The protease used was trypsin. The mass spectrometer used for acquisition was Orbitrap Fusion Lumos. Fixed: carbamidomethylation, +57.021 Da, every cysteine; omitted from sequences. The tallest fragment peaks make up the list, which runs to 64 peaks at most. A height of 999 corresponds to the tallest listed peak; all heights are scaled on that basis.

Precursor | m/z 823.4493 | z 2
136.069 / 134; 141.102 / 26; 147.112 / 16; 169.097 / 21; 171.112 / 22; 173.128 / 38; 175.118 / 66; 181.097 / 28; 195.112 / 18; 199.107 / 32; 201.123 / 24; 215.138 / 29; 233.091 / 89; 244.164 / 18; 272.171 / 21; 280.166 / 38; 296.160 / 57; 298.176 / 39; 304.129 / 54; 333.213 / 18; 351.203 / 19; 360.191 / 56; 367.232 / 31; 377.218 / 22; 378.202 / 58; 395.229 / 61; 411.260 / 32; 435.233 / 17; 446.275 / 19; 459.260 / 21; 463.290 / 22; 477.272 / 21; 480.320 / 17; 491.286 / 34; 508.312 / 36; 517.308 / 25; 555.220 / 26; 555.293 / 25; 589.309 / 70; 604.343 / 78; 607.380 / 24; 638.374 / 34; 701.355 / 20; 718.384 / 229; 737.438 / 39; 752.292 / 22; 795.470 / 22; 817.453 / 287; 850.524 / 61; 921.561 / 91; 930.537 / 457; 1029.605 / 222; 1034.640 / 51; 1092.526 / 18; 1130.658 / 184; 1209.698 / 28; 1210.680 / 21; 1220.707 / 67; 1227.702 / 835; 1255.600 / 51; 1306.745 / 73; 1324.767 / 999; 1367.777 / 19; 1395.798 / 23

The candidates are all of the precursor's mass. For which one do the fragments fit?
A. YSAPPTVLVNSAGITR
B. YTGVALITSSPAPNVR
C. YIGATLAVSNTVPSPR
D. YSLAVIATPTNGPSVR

A fits best.

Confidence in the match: 99%
Ions assigned: y13 (1324.77), y12 (1227.70), y9 (930.54), y8 (817.45), y7 (718.38), y10 (1029.61), y11 (1130.66), b2-H2O (233.09), y6 (604.34), y13-H2O (1306.75), y1 (175.12), int. PPTV (395.23), int. PPT (296.16), b3-H2O (304.13), int. PTV (298.18), int. PTV-H2O (280.17), int. TV-CO (173.13), int. PPTVL (508.31), int. PT (199.11), int. PTVL (411.26), int. IT (215.14), int. PT-H2O (181.10), y12-H2O (1209.70), int. AP-CO (141.10), y5 (517.31), int. TV (201.12), int. PPTVLV (607.38), y14 (1395.80), int. GI (171.11), int. AP (169.10), y12-NH3 (1210.68), y7-NH3 (701.36), y4 (446.28), int. PP (195.11)